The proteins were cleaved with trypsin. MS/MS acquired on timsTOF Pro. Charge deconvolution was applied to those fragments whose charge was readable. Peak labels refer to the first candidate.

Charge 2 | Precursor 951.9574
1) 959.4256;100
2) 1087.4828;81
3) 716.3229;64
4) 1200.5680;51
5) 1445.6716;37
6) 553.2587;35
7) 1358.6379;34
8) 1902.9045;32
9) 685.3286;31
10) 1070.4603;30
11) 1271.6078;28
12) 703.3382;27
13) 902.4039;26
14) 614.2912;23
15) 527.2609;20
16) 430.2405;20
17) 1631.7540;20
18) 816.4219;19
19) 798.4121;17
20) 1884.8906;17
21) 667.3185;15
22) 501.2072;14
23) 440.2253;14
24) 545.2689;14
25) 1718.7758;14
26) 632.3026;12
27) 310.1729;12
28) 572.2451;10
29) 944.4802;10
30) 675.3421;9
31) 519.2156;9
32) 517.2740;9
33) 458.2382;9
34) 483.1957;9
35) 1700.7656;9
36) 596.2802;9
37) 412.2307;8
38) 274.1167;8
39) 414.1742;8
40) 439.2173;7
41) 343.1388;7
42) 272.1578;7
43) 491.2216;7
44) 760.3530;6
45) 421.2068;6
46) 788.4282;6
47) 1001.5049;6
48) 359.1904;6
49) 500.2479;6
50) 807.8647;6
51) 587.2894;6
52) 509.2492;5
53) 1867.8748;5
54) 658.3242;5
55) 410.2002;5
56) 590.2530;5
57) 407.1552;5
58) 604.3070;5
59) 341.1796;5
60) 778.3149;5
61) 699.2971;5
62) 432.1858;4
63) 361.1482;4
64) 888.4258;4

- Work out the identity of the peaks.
  272.1578,b3
274.1167,int(SW)
310.1729,y2
343.1388,int(SWS-H2O)
359.1904,int(SSAI)
361.1482,int(SWS)
407.1552,int(YNE)
421.2068,y3-H2O
430.2405,a4
432.1858,int(ASWS)
439.2173,y3
440.2253,b4-H2O
458.2382,b4
517.2740,a5
527.2609,b5-H2O
545.2689,b5
553.2587,y4
604.3070,a6
614.2912,b6-H2O
632.3026,b6
675.3421,a7
685.3286,b7-H2O
699.2971,y5-NH3
703.3382,b7
716.3229,y5
788.4282,a8
798.4121,b8-H2O
807.8647,y13-NH3++
816.4219,b8
902.4039,y6
944.4802,b9
959.4256,y7
1001.5049,b10
1070.4603,y8-NH3
1087.4828,y8
1200.5680,y9
1271.6078,y10
1358.6379,y11
1445.6716,y12
1631.7540,y13
1700.7656,y14-H2O
1718.7758,y14
1902.9045,p

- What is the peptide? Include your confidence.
  LASWSSAIQGWYNEYK
Confidence: firm

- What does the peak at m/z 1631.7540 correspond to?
  m/z: 1631.7540 | Ion: y13 | Description: the last 13 residues (WSSAIQGWYNEYK), charge 1+